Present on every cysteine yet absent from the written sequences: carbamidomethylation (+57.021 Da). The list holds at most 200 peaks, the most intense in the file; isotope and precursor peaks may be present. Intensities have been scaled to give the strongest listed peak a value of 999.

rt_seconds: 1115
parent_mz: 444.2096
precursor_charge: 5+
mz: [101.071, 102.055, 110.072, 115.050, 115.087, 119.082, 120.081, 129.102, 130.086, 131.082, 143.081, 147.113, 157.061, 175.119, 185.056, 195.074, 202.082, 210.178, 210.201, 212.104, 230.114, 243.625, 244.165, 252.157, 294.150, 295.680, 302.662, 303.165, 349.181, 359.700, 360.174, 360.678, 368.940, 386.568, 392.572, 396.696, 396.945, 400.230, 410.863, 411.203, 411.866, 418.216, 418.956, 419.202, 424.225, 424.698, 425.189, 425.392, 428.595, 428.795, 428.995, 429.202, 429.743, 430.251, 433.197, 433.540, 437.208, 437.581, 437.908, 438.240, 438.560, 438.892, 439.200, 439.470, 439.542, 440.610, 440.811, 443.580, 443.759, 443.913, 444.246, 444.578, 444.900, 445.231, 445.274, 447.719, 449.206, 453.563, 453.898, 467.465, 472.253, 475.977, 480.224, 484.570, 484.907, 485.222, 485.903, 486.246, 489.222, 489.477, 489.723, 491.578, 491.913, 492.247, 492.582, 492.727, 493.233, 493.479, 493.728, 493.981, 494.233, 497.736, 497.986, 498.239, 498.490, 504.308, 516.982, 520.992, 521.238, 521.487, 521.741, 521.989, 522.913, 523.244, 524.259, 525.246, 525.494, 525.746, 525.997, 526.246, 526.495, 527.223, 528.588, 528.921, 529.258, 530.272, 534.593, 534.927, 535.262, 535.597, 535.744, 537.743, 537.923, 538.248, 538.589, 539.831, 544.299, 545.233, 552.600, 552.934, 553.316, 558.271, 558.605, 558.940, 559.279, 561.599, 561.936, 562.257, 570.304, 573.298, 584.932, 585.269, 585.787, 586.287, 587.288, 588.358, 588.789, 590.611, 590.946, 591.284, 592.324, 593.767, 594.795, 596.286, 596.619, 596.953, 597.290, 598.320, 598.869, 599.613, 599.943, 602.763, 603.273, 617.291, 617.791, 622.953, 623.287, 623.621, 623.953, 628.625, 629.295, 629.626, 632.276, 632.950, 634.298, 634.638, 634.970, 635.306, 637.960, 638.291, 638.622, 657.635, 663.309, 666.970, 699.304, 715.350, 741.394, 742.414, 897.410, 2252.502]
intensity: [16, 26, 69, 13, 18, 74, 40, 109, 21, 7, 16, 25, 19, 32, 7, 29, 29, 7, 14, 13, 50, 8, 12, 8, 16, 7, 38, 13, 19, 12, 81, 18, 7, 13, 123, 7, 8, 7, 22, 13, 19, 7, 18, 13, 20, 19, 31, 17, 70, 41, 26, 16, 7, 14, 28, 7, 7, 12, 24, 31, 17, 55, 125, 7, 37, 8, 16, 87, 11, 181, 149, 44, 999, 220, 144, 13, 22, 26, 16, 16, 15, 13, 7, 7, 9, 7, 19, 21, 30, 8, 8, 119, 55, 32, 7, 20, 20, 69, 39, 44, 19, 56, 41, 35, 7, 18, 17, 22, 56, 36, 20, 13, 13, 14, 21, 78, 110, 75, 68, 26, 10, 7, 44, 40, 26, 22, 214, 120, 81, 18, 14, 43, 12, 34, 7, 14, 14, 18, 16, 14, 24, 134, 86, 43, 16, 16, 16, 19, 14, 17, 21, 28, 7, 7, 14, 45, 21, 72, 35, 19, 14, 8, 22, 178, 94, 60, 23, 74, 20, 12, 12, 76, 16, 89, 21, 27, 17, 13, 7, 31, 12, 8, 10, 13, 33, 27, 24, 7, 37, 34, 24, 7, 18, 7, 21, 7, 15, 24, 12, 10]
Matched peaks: 175.119 = y1 +R; 302.662 = y5++; 360.174 = y6++ +D; 424.698 = y7++ +E; 489.222 = y8++ +E; 537.743 = y9++ +P; 410.863 = y10+++ +R; 453.563 = y11+++ +K; 491.578 = y12+++ +N; 534.593 = y13+++ +E; 558.271 = y14+++ +A; 596.286 = y15+++ +N; 634.298 = y16+++ +N; 663.309 = y17+++ +S; 230.114 = b2 +TQ; 545.233 = b5 +SNN; 590.611 = b15+++; 587.288 = y5-NH3; 294.150 = y5-NH3++; 212.104 = b2-H2O; 527.223 = b5-H2O; 485.222 = b9-H2O++; 440.610 = prec-H2O^5; 440.811 = prec-NH3^5; 101.071 = immonium Q; 102.055 = immonium E; 303.165 = y5++ iso1; 360.678 = y6++ iso1; 453.898 = y11+++ iso1; 489.723 = y8++ iso1; 491.913 = y12+++ iso1; 492.247 = y12+++ iso2; 492.582 = y12+++ iso3; 534.927 = y13+++ iso1; 535.262 = y13+++ iso2; 535.597 = y13+++ iso3; 538.248 = y9++ iso1; 558.605 = y14+++ iso1; 558.940 = y14+++ iso2; 559.279 = y14+++ iso3; 590.946 = b15+++ iso1; 591.284 = b15+++ iso2; 596.619 = y15+++ iso1; 596.953 = y15+++ iso2; 597.290 = y15+++ iso3; 634.638 = y16+++ iso1; 634.970 = y16+++ iso2; 635.306 = y16+++ iso3
Peptide: TQSNNAENKRPEEDRESGR
Posterior probability: 99%
Modified residues: none
Formula: C85H141N33O37
Monoisotopic mass: 2216.0166 Da
Bond coverage: 15 of 18
Taxon: Homo sapiens

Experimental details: The sample comes from Homo sapiens. Experimental condition: material: cultured breast cancer cells. The digest was prepared with trypsin. The data were collected using HCD fragmentation.